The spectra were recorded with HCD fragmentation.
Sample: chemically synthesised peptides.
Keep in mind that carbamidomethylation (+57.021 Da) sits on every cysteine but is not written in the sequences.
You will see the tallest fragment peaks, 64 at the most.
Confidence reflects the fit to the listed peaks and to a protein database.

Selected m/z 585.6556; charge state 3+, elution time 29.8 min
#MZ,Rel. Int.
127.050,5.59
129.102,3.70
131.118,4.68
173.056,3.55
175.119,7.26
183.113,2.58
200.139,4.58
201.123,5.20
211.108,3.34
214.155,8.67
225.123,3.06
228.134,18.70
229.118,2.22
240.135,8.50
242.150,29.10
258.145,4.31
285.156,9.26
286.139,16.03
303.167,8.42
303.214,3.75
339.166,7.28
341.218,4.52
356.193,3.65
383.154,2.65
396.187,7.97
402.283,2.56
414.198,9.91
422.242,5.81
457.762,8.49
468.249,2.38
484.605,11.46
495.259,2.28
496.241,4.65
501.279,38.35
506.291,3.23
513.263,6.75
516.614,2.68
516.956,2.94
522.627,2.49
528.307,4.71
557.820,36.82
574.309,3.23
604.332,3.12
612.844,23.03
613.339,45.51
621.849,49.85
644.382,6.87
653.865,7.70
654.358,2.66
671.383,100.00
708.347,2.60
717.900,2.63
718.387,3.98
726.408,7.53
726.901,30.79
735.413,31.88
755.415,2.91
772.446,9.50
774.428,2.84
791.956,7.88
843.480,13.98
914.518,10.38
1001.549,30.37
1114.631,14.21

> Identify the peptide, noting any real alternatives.
GDLQVQISAAQNQVKR (very high)

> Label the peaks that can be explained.
y12++ (671.383), y11++ (621.849), y11-NH3++ (613.339), y9++ (501.279), y10++ (557.820), y13++ (735.413), y13-NH3++ (726.901), y9+ (1001.549), LQ internal (242.150), y11-H2O++ (612.844), QV internal (228.134), b3+ (286.139), y10+ (1114.631), y7+ (843.480), y8+ (914.518), b4+ (414.198), y6+ (772.446), LQ-CO internal (214.155), y8++ (457.762), b4-H2O+ (396.187), y14++ (791.956), y13-H2O++ (726.408), y1+ (175.119), y5+ (644.382), b5+ (513.263), y7++ (422.242), IS internal (201.123), y14+++ (528.307), b5-NH3+ (496.241), QV-CO internal (200.139), LQV internal (341.218), a3+ (258.145), y2+ (303.214), QVQ internal (356.193), b2+ (173.056), y6-NH3+ (755.415), IS-H2O internal (183.113), y3+ (402.283), b5-H2O+ (495.259), DL internal (229.118)